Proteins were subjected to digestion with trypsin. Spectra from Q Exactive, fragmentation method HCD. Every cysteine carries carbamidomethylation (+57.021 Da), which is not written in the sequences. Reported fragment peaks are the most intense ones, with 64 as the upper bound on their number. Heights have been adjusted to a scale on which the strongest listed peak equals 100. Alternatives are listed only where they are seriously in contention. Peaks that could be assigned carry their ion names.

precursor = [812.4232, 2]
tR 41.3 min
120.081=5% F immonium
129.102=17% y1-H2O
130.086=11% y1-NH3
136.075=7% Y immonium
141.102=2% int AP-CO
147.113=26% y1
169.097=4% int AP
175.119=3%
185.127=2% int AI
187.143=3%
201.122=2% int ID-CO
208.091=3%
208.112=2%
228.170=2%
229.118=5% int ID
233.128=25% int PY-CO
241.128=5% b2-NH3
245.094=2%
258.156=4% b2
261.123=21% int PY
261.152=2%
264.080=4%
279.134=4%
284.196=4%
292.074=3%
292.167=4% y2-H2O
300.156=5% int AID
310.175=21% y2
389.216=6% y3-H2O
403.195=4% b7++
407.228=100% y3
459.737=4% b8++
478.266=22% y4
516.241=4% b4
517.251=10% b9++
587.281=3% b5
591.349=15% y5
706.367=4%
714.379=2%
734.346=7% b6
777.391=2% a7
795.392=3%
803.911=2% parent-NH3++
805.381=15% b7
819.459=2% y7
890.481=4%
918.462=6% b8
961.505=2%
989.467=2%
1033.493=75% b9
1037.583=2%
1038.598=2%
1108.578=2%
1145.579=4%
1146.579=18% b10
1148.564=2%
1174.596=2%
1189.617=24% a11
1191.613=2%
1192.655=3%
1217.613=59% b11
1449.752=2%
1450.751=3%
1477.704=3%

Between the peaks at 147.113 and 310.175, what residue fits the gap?
Observed 163.062, residue mass 163.063, matched to tyrosine (Y).

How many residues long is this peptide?
14 residues long.

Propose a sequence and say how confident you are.
TREEAFAIDIAPYK (prob. 0.99)

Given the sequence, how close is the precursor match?
The calculated m/z is 812.4225, so the error is +0.9 ppm.